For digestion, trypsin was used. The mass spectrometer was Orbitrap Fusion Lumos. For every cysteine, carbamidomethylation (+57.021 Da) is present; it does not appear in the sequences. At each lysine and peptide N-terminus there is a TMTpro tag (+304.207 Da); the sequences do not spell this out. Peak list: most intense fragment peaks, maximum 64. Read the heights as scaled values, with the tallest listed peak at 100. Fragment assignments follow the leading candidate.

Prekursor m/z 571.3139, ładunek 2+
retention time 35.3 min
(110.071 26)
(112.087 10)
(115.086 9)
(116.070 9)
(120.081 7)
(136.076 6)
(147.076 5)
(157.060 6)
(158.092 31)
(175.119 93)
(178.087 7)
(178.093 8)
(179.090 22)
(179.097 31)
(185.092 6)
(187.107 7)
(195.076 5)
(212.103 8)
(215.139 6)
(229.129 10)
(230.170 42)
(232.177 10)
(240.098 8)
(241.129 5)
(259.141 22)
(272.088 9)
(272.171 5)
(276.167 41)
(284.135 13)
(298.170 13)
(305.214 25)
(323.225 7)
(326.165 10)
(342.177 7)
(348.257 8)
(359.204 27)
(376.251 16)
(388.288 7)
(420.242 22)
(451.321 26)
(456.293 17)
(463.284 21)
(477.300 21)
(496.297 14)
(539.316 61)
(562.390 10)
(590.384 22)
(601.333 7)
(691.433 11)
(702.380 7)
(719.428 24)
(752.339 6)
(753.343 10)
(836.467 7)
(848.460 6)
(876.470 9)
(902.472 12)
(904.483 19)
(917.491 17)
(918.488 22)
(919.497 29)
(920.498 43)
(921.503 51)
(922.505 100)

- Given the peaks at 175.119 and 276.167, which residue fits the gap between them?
  Between the peaks lies a gap of 101.048, matching threonine (T), for which the residue mass is 101.048.

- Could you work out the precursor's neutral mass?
  With 1.00728 as the proton mass, (m/z − 1.00728) × 2 = 1140.613 Da.

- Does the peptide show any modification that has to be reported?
  Yes: oxidation on M5.

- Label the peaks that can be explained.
  175.119: y1 +R
276.167: y2 +T
376.251: b1 +A
477.300: b2 +T
590.384: b3 +I
719.428: b4 +E
158.092: y1-NH3
259.141: y2-NH3
359.204: y3-CH4SO
601.333: y5-CH4SO
702.380: y6-CH4SO
348.257: a1
562.390: a3
691.433: a4
539.316: precursor-CH4SO++
112.087: R-NH3 immonium
305.214: cleaved tag

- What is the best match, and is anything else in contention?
  ATIEM[+15.9949]TR (prob. 0.98)

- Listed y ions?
  y1 and y2.

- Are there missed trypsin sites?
  No.